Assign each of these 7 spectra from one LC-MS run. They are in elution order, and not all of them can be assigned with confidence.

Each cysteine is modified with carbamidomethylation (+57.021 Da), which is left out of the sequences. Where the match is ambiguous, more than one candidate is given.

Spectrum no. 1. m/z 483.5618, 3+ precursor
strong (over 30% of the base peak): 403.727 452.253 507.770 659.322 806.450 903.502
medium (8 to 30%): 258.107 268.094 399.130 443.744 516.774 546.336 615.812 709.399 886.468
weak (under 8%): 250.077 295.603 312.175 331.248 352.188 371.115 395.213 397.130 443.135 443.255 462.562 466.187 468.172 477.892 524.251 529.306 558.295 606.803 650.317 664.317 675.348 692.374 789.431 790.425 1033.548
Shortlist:
1. QCQEGVVTESGVR	30%
2. GGGGDGGGQGGKGGFGAR	25%
3. another sequence or form	45%
Another sequence also explains some of the peaks.
Ion assignments for the first candidate:
| m/z | ion |
|---|---|
| 258.107 | int QE |
| 443.744 | y(9)-17^2 |
| 452.253 | y(9)^2 |
| 477.892 | prec-17^3 |
| 507.770 | y(10)-18^2 |
| 516.774 | y(10)^2 |
| 886.468 | y(9)-17 |
| 903.502 | y(9) |

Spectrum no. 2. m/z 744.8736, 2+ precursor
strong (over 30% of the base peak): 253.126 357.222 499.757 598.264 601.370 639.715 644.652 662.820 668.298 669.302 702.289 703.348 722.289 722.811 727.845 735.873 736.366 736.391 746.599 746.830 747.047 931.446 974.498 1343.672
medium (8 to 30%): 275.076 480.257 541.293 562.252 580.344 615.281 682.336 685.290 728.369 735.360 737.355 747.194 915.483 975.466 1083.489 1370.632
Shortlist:
1. KLDASCAANNPSLK	60%
2. another sequence or form	40%
Ion assignments:
| m/z | ion |
|---|---|
| 541.293 | y(5)-17 |
| 615.281 | b(12)^2 |
| 662.820 | b(13)-18^2 |
| 735.873 | prec-18^2 |
| 736.366 | prec-17^2 |
| 931.446 | b(9) |

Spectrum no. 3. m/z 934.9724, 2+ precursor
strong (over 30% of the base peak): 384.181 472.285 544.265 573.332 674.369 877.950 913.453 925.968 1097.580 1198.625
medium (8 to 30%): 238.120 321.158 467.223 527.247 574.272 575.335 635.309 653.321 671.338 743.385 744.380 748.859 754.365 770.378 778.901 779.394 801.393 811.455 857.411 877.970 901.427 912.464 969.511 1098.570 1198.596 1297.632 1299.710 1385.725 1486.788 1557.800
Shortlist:
1. GGPTATSVTQGTHTTPVTR	99%
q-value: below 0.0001 | Protein: Mucin-5AC (MUC5AC, P98088) | Stretches of unproven order: P3-T4, T6-V8, G11-T12, H13-T14, P16-R19
Ion assignments:
| m/z | ion |
|---|---|
| 384.181 | b(5) |
| 467.223 | b(6)-18 |
| 472.285 | y(4) |
| 573.332 | y(5) |
| 653.321 | b(8)-18 |
| 671.338 | b(8) |
| 743.385 | y(14)^2 |
| 754.365 | b(9)-18 |
| 770.378 | y(15)-17^2 |
| 778.901 | y(15)^2 |
| 811.455 | y(7) |
| 877.950 | y(17)^2 |
| 925.968 | prec-18^2 |
| 969.511 | y(9) |
| 1097.580 | y(10) |
| 1198.625 | y(11) |

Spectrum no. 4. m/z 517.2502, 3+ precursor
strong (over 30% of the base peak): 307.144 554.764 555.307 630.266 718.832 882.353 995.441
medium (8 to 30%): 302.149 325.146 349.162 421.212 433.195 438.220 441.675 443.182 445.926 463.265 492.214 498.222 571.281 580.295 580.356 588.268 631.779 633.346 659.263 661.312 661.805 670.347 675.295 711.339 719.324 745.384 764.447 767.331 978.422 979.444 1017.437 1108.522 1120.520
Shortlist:
1. LDNVLLDHEGHCK	99%
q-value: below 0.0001 | Protein: Protein kinase C eta type (PRKCH, P24723) | Stretches of unproven order: N3-V4, E9-H11, C12-K13
Ion assignments:
| m/z | ion |
|---|---|
| 307.144 | y(2) |
| 325.146 | b(3)-18 |
| 441.675 | y(7)^2 |
| 498.222 | y(8)^2 |
| 554.764 | y(9)^2 |
| 555.307 | b(5) |
| 630.266 | y(5) |
| 661.312 | y(11)^2 |
| 718.832 | y(12)^2 |
| 767.331 | y(6) |
| 882.353 | y(7) |
| 978.422 | y(8)-17 |
| 995.441 | y(8) |
| 1108.522 | y(9) |

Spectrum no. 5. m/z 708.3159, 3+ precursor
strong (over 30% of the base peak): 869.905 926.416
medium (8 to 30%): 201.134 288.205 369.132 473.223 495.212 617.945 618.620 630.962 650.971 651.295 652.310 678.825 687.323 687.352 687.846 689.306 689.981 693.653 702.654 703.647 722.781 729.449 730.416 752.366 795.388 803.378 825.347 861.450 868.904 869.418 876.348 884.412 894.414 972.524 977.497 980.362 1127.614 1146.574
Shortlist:
1. GDVDM(ox)SEVEHFMPILMEK	90%
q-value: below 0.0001 | Protein: AP-1 complex subunit mu-1 (AP1M1, Q9BXS5) | Stretches of unproven order: G1-D2, S6-E7, V8-F11, P13-K18
Ion assignments:
| m/z | ion |
|---|---|
| 617.945 | y(15)^3 |
| 650.971 | y(16)^3 |
| 687.352 | y(11)^2 |
| 730.416 | y(6) |
| 795.388 | y(13)^2 |
| 861.450 | y(7) |
| 868.904 | y(14)^2 |
| 894.414 | y(15)-64^2 |
| 926.416 | y(15)^2 |

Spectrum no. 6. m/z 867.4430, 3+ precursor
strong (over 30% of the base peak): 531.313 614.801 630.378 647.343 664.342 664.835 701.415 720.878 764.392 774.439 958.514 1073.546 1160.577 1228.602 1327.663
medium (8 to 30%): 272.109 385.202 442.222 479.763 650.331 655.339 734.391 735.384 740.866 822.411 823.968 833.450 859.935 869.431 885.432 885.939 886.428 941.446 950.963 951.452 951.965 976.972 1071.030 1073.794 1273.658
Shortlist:
1. LFQEHPIFSEVISDQEAVAAIEK	90%
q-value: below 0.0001 | Protein: L-serine dehydratase/L-threonine deaminase (SDS, P20132) | Stretches of unproven order: L1-E10, A20-K23
Ion assignments:
| m/z | ion |
|---|---|
| 479.763 | y(9)^2 |
| 531.313 | y(5) |
| 614.801 | b(10)^2 |
| 630.378 | y(6) |
| 655.339 | b(11)-18^2 |
| 664.342 | b(11)^2 |
| 701.415 | y(7) |
| 720.878 | b(12)^2 |
| 764.392 | b(13)^2 |
| 859.935 | y(16)-17^2 |
| 885.939 | b(15)^2 |
| 941.446 | b(16)-18^2 |
| 958.514 | y(9) |
| 976.972 | b(17)-18^2 |
| 1071.030 | b(19)^2 |
| 1073.546 | y(10) |
| 1160.577 | y(11) |
| 1228.602 | b(10) |
| 1273.658 | y(12) |
| 1327.663 | b(11) |

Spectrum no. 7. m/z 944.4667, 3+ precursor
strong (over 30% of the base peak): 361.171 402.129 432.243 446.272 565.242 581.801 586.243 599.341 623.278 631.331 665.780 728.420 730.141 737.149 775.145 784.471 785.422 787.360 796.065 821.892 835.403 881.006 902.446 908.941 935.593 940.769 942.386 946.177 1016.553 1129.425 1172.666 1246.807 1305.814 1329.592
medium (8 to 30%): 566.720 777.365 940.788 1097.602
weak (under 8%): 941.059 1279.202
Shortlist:
1. NHECCMAILLSQIVFIEEQAAGIGK	90%
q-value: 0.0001 | Protein: Vacuolar protein-sorting-associated protein 36 (VPS36, Q86VN1) | Stretches of unproven order: N1-L9, L10-S11, Q12-I13, E17-K25
Ion assignments:
| m/z | ion |
|---|---|
| 565.242 | b(9)^2 |
| 581.801 | y(11)^2 |
| 631.331 | y(12)^2 |
| 777.365 | b(13)-17^2 |
| 835.403 | b(14)^2 |
| 902.446 | y(9) |
| 908.941 | b(15)^2 |
| 1329.592 | b(11) |

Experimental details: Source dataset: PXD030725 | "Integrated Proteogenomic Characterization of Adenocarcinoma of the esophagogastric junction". Sample: Homo sapiens. Enzyme used for proteolysis: trypsin. The mass spectrometer was autoflex.